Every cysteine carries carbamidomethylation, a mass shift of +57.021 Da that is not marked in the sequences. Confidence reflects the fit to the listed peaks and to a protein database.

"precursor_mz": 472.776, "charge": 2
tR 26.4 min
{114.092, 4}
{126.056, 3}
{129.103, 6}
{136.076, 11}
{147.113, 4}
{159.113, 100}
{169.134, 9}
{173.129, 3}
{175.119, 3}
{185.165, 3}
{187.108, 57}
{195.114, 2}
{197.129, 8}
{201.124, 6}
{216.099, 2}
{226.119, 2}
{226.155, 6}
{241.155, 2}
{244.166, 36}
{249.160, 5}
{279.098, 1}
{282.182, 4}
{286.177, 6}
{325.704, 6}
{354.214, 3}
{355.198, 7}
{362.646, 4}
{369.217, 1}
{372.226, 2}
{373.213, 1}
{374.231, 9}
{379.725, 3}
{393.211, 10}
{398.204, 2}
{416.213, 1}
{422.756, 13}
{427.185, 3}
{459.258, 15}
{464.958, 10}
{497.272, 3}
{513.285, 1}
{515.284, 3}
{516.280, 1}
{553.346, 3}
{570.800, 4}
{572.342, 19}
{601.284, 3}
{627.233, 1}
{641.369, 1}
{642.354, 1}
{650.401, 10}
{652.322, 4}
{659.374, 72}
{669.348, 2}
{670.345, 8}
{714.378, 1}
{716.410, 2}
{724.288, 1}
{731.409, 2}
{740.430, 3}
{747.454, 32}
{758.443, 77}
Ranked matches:
  SVVSLSQPK (very high, 99%)
Monoisotopic mass: 943.5338 Da
Share of listed intensity explained: 69%
Bonds covered: 7 of 8
Protein match: Transitional endoplasmic reticulum ATPase (VCP, P55072)
Location: 37-45
Taxon: Homo sapiens
Precursor neutral mass: 943.537 Da
Order not fixed by the main ion series: S1-V2
Ion assignments:
- 129.103: y_1-H2O
- 147.113: y_1
- 159.113: a_2
- 173.129: int SL-CO
- 187.108: b_2
- 201.124: int SL
- 216.099: int SQ
- 226.119: int QP
- 226.155: y_2-H2O
- 244.166: y_2
- 286.177: b_3
- 354.214: y_3-H2O
- 355.198: b_4-H2O
- 372.226: y_3
- 373.213: b_4
- 379.725: y_7 2+
- 416.213: int SLSQ
- 459.258: y_4
- 572.342: y_5
- 641.369: y_6-H2O
- 642.354: y_6-NH3
- 659.374: y_6
- 740.430: y_7-H2O
- 758.443: y_7

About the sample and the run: organism=Homo sapiens. The fragmentation method was HCD.